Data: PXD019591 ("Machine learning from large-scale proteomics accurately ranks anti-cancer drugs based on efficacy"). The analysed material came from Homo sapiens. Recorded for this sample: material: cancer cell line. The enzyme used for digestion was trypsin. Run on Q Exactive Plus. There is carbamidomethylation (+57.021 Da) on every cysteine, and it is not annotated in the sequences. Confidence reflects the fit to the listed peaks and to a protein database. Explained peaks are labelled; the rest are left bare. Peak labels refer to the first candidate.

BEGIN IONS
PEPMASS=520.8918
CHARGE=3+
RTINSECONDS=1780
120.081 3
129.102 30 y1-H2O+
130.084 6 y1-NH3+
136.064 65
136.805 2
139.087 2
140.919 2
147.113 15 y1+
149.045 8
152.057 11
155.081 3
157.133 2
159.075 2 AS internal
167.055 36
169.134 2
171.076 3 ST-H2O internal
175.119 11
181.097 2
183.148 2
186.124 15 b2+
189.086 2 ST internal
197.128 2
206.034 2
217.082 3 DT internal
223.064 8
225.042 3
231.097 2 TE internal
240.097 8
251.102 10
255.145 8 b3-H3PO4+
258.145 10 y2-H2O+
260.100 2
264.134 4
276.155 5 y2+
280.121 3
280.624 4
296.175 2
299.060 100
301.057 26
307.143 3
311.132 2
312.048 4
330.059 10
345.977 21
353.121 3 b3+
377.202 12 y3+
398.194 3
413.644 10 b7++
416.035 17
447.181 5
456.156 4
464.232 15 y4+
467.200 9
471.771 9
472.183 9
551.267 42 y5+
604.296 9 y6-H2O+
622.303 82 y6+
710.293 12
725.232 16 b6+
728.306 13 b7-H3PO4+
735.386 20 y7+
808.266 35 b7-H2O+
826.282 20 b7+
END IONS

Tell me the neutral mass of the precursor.
1559.654 Da = 3 × (m/z − 1.00728).

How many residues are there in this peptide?
14 amino acid residues.

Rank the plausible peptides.
#1 KGS(ph)PCDTLASSTEK (99%)

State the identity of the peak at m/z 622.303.
Ion: y6+. m/z: 622.303. Corresponds to the last 6 residues (ASSTEK), charge 1+.